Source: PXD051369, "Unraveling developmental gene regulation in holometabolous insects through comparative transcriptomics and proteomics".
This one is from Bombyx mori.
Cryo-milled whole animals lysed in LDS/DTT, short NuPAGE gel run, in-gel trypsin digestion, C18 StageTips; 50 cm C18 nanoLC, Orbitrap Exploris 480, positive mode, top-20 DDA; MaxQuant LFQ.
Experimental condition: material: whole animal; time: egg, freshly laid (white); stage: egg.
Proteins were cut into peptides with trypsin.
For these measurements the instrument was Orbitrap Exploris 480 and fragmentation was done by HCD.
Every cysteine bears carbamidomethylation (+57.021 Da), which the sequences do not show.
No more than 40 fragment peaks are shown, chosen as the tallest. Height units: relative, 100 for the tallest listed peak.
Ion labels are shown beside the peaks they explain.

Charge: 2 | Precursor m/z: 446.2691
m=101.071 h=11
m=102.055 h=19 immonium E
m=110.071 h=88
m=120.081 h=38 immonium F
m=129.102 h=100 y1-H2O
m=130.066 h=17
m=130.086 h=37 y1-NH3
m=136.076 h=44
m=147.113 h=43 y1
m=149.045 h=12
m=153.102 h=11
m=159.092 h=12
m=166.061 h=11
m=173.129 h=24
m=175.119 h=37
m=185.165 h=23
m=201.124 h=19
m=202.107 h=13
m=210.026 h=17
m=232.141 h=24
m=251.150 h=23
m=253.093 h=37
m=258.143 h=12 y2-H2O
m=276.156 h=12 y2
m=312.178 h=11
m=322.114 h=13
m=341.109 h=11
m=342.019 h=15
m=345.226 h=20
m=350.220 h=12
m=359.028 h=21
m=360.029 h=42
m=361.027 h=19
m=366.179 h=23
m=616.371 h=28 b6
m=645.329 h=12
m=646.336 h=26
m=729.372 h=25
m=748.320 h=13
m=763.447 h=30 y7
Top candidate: KFGGLLEK
Chance of being right: 90%
Mods: none; Elemental formula: C42H70N10O11; Calculated mass: 890.5226 Da; Source protein: Lissencephaly-1 homolog (A0A8R2QT64); Location: 46-53; Organism: Bombyx mori